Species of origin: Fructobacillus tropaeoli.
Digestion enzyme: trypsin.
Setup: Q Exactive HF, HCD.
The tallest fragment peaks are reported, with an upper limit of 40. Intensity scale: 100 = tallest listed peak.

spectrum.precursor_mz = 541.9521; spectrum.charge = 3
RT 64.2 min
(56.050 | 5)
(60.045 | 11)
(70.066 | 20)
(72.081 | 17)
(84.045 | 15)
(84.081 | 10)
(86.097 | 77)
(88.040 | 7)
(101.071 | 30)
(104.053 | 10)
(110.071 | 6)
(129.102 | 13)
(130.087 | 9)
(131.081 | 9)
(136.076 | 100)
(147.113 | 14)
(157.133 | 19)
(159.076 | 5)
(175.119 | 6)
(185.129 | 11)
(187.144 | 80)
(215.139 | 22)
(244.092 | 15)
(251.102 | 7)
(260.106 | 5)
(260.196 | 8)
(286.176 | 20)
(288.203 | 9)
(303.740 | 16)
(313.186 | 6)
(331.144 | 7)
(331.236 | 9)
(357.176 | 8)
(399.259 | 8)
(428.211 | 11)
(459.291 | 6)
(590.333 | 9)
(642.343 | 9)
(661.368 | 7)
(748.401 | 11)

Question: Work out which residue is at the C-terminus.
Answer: Lysine [K].

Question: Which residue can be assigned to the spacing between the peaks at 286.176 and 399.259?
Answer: Gap 113.083: leucine or isoleucine (L/I), residue mass 113.084.

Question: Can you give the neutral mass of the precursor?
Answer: Using (m/z − 1.00728) × 3, the mass is 1622.834 Da.

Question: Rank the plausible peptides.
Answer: TIALQDYASAMQALK
Match confidence: 99%

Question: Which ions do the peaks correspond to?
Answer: 136.076: immonium Y; 187.144: a2; 86.097: immonium L/I; 101.071: immonium Q; 215.139: b2; 286.176: b3; 157.133: internal IA-CO; 244.092: internal QD; 84.045: immonium Q-NH3; 147.113: y1; 129.102: y1-H2O; 748.401: y7; 428.211: internal ALQD; 60.045: immonium S; 185.129: internal IA; 84.081: immonium K-NH3; 104.053: immonium M; 131.081: internal AS-CO; 642.343: b6; 130.087: y1-NH3; 331.236: y3; 590.333: y5; 399.259: b4; 260.196: y2; 357.176: internal LQD; 331.144: internal AMQ; 661.368: y6; 88.040: immonium D; 459.291: y4; 313.186: internal ALQ; 159.076: internal AS; 260.106: internal MQ

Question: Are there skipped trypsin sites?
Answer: Count: 0.